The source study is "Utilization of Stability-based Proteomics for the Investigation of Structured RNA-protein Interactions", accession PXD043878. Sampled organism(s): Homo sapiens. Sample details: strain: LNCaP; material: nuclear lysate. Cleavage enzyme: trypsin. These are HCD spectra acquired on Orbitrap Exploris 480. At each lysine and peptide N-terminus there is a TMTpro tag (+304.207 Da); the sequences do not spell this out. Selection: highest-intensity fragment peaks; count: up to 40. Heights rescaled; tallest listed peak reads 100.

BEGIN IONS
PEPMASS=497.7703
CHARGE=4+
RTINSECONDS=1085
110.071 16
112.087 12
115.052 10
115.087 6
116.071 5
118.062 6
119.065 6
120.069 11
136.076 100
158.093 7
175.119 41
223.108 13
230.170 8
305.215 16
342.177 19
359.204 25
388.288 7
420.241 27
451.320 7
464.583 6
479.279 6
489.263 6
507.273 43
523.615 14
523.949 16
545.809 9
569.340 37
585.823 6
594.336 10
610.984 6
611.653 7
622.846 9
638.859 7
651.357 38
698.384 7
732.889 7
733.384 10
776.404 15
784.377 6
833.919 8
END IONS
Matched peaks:
| m/z | ion |
|---|---|
| 136.08 | imm(Y) |
| 507.27 | b2 |
| 175.12 | y1 |
| 651.36 | y12-NH3++ |
| 569.34 | y5 |
| 420.24 | b1 |
| 359.20 | y3 |
| 342.18 | y3-NH3 |
| 523.95 | y14+++ isotope |
| 305.22 | intact tag |
| 776.40 | y14-NH3++ |
| 523.62 | y14+++ |
| 112.09 | imm(R-NH3) |
| 733.38 | y13-NH3++ isotope |
| 594.34 | y10-NH3++ |
| 545.81 | y9-NH3++ |
| 622.85 | y11-NH3++ |
| 732.89 | y13-NH3++ |
| 158.09 | y1-NH3 |
| 698.38 | y6 |
| 784.38 | b5 |
| 479.28 | a2 |
| 489.26 | b2-H2O |
Candidate: DSYGGPPRREPLPSR
Confidence in the match: 99%
Chemical formula: C80[13C]7H139N25[15N]2O26 | Explained intensity: 78% | Cleavages seen: 7 of 14 | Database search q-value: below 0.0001 | Measured neutral mass: 1987.052 Da | Order taken from the database: Y3-G5, P6-R9, P11-L12, P13-S14